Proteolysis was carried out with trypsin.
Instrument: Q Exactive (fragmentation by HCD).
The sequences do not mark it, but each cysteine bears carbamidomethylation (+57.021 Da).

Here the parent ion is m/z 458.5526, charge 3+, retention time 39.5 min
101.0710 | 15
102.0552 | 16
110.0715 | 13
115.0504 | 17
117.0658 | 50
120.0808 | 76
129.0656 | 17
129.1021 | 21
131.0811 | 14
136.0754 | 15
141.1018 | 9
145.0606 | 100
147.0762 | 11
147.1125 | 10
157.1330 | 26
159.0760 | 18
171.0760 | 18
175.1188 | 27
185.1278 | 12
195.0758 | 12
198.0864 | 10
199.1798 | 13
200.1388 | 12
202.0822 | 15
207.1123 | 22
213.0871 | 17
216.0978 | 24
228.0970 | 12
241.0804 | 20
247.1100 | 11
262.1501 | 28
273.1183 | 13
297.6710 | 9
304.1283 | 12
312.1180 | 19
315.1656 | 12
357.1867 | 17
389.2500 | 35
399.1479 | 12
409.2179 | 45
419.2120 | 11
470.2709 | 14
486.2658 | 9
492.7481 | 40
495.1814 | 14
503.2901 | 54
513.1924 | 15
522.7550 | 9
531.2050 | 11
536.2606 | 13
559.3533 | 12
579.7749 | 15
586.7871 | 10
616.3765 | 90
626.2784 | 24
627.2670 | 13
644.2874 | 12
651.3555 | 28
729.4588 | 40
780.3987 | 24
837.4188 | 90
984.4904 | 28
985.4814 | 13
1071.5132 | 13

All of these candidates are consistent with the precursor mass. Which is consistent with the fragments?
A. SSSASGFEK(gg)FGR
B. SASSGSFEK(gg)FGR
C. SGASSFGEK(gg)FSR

C; SGASSFGEK(gg)FSR.

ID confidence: very high, 99%
Ions assigned: 101.07 [internal-GA-28] | 102.06 [E immonium] | 117.07 [a2] | 120.08 [F immonium] | 129.07 [internal-GA] | 131.08 [internal-AS-28] | 145.06 [b2] | 159.08 [internal-AS] | 175.12 [y1] | 198.09 [b3-18] | 216.10 [b3] | 262.15 [y2] | 409.22 [y3] | 419.21 [y6^2] | 492.75 [y7^2] | 536.26 [y8^2] | 579.77 [y9^2] | 651.36 [y4] | 780.40 [y5] | 837.42 [y6] | 984.49 [y7] | 1071.51 [y8]